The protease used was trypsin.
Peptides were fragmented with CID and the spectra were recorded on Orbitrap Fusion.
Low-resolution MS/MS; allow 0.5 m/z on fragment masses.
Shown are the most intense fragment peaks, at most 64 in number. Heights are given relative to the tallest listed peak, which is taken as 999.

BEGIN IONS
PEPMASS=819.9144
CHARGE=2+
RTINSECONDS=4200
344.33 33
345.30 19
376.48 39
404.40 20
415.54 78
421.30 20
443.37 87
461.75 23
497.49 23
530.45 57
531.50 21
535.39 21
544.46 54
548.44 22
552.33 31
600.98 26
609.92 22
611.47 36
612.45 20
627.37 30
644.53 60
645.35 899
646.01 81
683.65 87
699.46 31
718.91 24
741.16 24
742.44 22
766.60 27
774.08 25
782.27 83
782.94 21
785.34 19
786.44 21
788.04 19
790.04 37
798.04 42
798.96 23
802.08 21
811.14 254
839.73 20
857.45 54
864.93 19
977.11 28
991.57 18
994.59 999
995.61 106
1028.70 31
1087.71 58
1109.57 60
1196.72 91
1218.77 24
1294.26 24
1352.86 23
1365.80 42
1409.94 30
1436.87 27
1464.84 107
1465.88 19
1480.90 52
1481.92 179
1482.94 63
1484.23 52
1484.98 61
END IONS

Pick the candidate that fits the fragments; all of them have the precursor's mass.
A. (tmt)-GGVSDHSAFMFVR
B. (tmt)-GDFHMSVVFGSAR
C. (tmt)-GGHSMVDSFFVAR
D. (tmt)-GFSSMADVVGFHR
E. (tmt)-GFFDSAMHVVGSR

(tmt)-GGVSDHSAFMFVR, listed as A.

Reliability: 0.99
Peak labels:
994.59	y8
645.35	b5
811.14	prec-H2O++
1464.84	b12
995.61	y8 isotope
1196.72	y10
683.65	b11++
443.37	b3
782.27	b6
415.54	a3
1109.57	y9
1087.71	b9
530.45	b4
857.45	y7
1365.80	b11
344.33	b2
699.46	y5
552.33	y4
627.37	b5-H2O
1436.87	a12
1218.77	b10
1352.86	y12
535.39	y4-NH3
531.50	b4 isotope
404.40	y3-NH3
421.30	y3
1465.88	b12 isotope